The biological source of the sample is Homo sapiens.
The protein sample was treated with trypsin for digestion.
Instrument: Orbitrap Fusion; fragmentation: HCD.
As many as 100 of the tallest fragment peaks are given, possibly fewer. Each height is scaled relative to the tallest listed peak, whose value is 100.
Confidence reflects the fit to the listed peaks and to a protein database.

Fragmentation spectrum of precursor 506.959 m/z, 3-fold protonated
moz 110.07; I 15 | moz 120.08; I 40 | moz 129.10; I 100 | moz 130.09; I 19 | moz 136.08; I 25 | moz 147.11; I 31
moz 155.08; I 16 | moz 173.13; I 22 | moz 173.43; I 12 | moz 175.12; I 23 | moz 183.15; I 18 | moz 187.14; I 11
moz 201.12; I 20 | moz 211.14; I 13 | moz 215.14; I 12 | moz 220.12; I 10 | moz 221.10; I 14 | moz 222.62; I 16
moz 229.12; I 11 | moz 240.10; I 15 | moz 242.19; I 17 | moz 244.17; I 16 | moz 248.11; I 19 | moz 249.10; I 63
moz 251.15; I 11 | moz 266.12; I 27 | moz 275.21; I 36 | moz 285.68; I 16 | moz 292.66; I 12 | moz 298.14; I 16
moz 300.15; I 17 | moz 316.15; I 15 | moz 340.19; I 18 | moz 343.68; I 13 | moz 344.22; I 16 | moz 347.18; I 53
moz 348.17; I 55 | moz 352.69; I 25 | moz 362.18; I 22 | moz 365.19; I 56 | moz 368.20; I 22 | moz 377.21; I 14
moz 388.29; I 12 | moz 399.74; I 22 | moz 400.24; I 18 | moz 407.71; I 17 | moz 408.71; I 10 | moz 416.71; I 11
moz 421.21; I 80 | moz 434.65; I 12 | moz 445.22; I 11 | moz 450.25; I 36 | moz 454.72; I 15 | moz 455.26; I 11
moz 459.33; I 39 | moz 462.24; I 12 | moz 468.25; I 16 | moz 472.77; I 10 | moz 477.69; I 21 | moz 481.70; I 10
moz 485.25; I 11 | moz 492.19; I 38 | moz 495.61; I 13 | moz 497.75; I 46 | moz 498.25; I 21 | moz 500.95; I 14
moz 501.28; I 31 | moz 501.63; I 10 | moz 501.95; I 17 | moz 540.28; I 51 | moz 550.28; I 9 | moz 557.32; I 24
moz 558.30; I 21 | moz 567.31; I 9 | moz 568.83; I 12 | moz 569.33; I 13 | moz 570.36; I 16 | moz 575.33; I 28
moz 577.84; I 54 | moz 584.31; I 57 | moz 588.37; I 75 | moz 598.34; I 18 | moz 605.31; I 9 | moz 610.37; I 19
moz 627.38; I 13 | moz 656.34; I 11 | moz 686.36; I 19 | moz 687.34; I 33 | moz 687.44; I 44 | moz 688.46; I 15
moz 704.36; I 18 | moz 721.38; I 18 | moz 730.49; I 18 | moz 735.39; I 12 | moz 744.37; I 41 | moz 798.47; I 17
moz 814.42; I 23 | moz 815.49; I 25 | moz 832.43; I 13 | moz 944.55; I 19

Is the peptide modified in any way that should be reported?
Modifications to report: none.

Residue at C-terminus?
K, that is, lysine.

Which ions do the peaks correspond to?
m/z 147.11: y_1 +K
m/z 275.21: y_2 +K
m/z 388.29: y_3 +L
m/z 459.33: y_4 +A
m/z 588.37: y_5 +E
m/z 687.44: y_6 +V
m/z 344.22: y_6++
m/z 815.49: y_7 +Q
m/z 944.55: y_8 +E
m/z 472.77: y_8++
m/z 577.84: y_10++ +PL
m/z 627.38: y_11++ +V
m/z 266.12: b_2 +QH
m/z 365.19: b_3 +V
m/z 462.24: b_4 +P
m/z 575.33: b_5 +L
m/z 704.36: b_6 +E
m/z 352.69: b_6++
m/z 832.43: b_7 +Q
m/z 416.71: b_7++
m/z 129.10: y_1-H2O
m/z 130.09: y_1-NH3
m/z 570.36: y_5-H2O
m/z 285.68: y_5-H2O++
m/z 798.47: y_7-NH3
m/z 399.74: y_7-NH3++
m/z 568.83: y_10-H2O++
m/z 569.33: y_10-NH3++
m/z 248.11: b_2-H2O
m/z 249.10: b_2-NH3
m/z 347.18: b_3-H2O
m/z 348.17: b_3-NH3
m/z 445.22: b_4-NH3
m/z 222.62: b_4-H2O++
m/z 557.32: b_5-H2O
m/z 558.30: b_5-NH3
m/z 686.36: b_6-H2O
m/z 687.34: b_6-NH3
m/z 343.68: b_6-H2O++
m/z 814.42: b_7-H2O
m/z 407.71: b_7-H2O++
m/z 500.95: precursor-H2O+++
m/z 501.28: precursor-NH3+++
m/z 183.15: int. PL-CO
m/z 201.12: int. VE-CO
m/z 211.14: int. PL
m/z 229.12: int. VE
m/z 242.19: int. LK
m/z 300.15: int. VEA
m/z 340.19: int. PLE
m/z 468.25: int. PLEQ
m/z 567.31: int. PLEQV
m/z 110.07: immonium H

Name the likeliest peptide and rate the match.
QHVPLEQVEALKK
Estimated probability: 0.99
Not ruled out: none

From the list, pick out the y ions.
y1, y2, y3, y4, y5, y6, y7, y8, y10 and y11.

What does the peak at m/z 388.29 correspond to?
The peak at m/z 388.29 is y_3: the last 3 residues (LKK), charge 1+.

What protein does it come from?
Uveal autoantigen with coiled-coil domains and ankyrin repeats (UACA, Q9BZF9), residues 1110 to 1122.

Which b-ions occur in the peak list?
b2, b3, b4, b5, b6 and b7.